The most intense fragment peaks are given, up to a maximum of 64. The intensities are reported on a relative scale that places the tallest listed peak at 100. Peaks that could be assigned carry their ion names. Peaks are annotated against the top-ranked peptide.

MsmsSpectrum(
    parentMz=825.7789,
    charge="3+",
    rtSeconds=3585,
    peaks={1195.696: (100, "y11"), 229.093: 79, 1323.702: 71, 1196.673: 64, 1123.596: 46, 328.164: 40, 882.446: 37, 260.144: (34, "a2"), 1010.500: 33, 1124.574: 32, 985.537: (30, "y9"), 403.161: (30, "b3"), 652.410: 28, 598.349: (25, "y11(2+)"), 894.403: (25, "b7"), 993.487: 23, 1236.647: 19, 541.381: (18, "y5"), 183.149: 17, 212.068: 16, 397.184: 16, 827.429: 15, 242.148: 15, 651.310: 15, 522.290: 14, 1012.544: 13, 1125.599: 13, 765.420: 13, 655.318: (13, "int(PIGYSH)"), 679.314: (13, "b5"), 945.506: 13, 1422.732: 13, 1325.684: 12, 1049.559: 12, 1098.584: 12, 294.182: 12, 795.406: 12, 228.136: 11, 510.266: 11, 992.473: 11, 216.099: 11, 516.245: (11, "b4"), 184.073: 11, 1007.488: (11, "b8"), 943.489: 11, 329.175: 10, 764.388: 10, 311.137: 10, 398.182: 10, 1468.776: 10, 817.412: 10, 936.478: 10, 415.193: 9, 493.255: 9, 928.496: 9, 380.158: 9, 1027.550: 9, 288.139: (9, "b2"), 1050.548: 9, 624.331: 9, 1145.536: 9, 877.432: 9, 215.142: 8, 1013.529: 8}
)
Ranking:
1. [Carbamyl]-MLDLYSQISSVPIGYSHPALLK, probability 0.35
2. another sequence or form, probability 0.65
Precursor neutral mass: 2474.315 Da

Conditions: Taxon: Homo sapiens. Sample conditions: material: kidney biopsy, formalin-fixed paraffin-embedded; clinical group: focal segmental glomerulosclerosis (children). Proteins were proteolysed with trypsin. These are HCD spectra acquired on Q Exactive HF.